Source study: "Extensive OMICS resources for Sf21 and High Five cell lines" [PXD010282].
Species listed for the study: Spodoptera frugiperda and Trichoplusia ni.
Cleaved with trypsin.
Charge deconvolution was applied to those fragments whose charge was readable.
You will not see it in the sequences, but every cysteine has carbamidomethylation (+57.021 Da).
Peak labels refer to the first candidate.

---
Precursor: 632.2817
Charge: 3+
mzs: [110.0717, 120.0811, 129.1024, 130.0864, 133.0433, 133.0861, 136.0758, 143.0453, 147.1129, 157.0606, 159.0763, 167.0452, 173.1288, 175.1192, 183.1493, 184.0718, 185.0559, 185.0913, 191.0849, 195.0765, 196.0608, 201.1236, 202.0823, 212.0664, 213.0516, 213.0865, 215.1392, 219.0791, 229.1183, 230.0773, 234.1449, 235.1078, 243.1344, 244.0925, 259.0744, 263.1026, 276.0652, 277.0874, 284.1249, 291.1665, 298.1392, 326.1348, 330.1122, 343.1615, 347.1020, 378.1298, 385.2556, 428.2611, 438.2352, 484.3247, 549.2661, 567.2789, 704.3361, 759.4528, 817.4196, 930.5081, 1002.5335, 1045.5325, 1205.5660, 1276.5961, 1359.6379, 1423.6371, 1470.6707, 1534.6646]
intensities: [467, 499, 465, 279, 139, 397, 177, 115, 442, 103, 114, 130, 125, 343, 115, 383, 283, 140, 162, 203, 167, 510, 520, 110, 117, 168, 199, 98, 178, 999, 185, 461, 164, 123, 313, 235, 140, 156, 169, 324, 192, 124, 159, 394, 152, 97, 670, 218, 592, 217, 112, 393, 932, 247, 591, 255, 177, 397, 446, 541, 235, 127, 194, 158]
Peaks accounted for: {"y1": 147.1129, "y2": 234.1449, "y3": 291.1665, "y4": 438.2352, "y5": 567.2789, "y6": 704.3361, "y7": 817.4196, "y8": 930.5081, "y9": 1045.5325, "y10": 1205.5660, "y11": 1276.5961, "y12": 1423.6371, "b2": 230.0773, "b3": 343.1615, "y1-H2O": 129.1024, "y1-NH3": 130.0864, "y5-H2O": 549.2661, "y12-CH4SO": 1359.6379, "y13-H2O": 1534.6646, "b2-H2O": 212.0664, "b2-NH3": 213.0516, "b3-NH3": 326.1348, "a2": 202.0823, "internal-M[+15.9949]A-CO": 191.0849, "internal-DL-CO": 201.1236, "internal-LE-CO": 215.1392, "internal-M[+15.9949]A": 219.0791, "internal-DL": 229.1183, "internal-LE": 243.1344, "internal-EM[+15.9949]-H2O": 259.0744, "internal-CD": 276.0652, "internal-EM[+15.9949]": 277.0874, "internal-ACD": 347.1020, "imm. H": 110.0717, "imm. F": 120.0811, "imm. C(cam)": 133.0433}
Peptide matches:
- NDLEM[+15.9949]ACDILHEFGSK	99%
Mods: oxidation on M5 | Molecular formula: C79H123N21O29S2 | Calculated monoisotopic mass: 1893.8237 Da | Error: -0.2 ppm | Cleavages seen: 14 of 15 | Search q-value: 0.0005 | Measured neutral mass: 1893.823 Da